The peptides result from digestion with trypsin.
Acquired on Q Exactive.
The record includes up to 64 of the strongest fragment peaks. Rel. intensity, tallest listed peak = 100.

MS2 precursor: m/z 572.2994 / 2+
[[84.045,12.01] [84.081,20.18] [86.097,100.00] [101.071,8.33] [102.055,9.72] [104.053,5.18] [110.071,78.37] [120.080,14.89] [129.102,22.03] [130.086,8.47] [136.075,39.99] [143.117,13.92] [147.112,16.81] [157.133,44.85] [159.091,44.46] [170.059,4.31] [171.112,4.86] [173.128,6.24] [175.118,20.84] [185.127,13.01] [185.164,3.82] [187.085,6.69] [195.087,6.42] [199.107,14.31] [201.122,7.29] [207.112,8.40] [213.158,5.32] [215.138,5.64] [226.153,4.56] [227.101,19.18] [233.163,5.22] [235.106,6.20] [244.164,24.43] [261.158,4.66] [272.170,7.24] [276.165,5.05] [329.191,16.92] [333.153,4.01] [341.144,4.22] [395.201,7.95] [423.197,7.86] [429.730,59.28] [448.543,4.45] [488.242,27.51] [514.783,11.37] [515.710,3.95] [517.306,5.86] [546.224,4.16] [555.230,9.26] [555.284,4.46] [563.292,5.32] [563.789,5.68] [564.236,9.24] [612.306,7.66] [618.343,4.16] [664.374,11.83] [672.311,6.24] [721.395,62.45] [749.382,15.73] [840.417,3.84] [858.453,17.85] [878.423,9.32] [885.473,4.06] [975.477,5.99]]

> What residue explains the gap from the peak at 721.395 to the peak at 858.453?
The observed gap, 137.058, agrees with the residue mass of histidine (H), 137.059.

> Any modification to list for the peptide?
The answer is no.

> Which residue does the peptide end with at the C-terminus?
Arginine, symbol R.

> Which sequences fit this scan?
* DGLHGFQITR [99%]

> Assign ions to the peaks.
Imm-Q-NH3 at 84.045 | Imm-L/I at 86.097 | Imm-Q at 101.071 | Imm-H at 110.071 | Imm-F at 120.080 | internal GL-CO at 143.117 | internal GL at 171.112 | y1 at 175.118 | internal HG at 195.087 | internal IT at 215.138 | y2 at 276.165 | internal GFQ at 333.153 | a4 at 395.201 | b4 at 423.197 | y7++ at 429.730 | y9++ at 514.783 | y4 at 517.306 | precursor-H2O++ at 563.292 | precursor-H2O++ M+1 at 563.789 | y5 at 664.374 | y6 at 721.395 | y7 at 858.453

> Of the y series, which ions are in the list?
y1, y2, y4, y5, y6, y7 and y9.

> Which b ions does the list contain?
b4.

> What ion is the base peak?
At m/z 86.097: Imm-L/I, corresponding to the immonium ion of leucine or isoleucine.